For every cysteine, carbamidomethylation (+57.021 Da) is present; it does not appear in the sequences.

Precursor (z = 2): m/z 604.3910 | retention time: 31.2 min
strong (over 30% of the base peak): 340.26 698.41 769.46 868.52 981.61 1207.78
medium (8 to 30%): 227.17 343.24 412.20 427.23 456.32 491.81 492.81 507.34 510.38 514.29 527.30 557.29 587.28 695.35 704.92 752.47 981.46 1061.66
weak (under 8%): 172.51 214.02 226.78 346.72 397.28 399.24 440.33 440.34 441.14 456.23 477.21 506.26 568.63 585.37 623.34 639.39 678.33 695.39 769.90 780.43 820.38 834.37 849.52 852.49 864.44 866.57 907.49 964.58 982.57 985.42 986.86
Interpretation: IIIVANQLPVK (prob. 99%)
Modifications: none; Calculated monoisotopic mass: 1206.7700 Da; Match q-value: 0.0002; Order not shown by the fragments: N6-Q7, P9-V10
Annotated peaks: 340.26 -> b3; 343.24 -> y3; 397.28 -> int(IIVA); 456.32 -> y4; 510.38 -> b5; 698.41 -> y6; 752.47 -> b7; 769.46 -> y7; 868.52 -> y8; 964.58 -> y9-NH3; 981.61 -> y9; 1061.66 -> b10; 1207.78 -> parent

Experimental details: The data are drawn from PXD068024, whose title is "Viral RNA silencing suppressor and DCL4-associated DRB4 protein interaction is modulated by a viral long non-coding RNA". Sample: Nicotiana benthamiana. Conditions of this sample: material: leaf; treatment: TurboID-EYFP-p14 (bait); extract: streptavidin enrichment of biotinylated proteins; dose: 200 µM biotin; time: 40 h post-infiltration plus 6 h biotin; method: timsTOF Pro 2, DDA. The digestion used trypsin.